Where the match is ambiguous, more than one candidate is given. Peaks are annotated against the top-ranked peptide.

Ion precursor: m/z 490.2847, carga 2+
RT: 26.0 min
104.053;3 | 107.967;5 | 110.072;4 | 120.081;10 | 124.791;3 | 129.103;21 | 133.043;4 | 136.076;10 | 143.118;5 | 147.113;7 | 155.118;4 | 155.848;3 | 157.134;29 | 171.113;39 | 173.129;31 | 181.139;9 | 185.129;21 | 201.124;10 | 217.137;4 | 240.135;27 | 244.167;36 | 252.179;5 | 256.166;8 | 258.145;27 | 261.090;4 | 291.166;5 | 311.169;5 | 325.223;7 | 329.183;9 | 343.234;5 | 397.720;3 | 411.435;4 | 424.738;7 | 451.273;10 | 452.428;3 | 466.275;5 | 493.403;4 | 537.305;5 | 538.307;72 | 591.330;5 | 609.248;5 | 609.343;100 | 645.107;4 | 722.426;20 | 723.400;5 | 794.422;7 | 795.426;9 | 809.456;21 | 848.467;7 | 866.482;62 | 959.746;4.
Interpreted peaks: {"y1 +R[Label:13C(6)]": 181.139, "y4 +GNV": 451.273, "y5 +S": 538.307, "y6 +A": 609.343, "y7 +L": 722.426, "y8 +S": 809.456, "y9 +G": 866.482, "b2 +IG": 171.113, "b3 +S": 258.145, "y6-H2O": 591.330, "y9-H2O": 848.467, "y9-H2O 2+": 424.738, "b3-H2O": 240.135, "a2": 143.118, "internal-LA-CO": 157.134, "internal-SL-CO": 173.129, "internal-LA": 185.129, "internal-SL": 201.124, "internal-GSLA": 329.183}
First choice: IGSLASGNVR[Label:13C(6)] - very strong
Chemical formula: C34[13C]6H72N14O14
Calculated monoisotopic mass: 978.5554 Da
Error: -0.5 ppm
Intensity explained: 71%
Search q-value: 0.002
Taxon: Homo sapiens
Precursor neutral mass: 978.555 Da

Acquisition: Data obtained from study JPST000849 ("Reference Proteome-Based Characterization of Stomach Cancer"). The sample under study is from Homo sapiens. Conditions of this sample: strain: MKN-74; material: cells; health: stomach cancer; fraction: fraction 7. Digestion protease: trypsin. Instrument and fragmentation method: Q Exactive, HCD.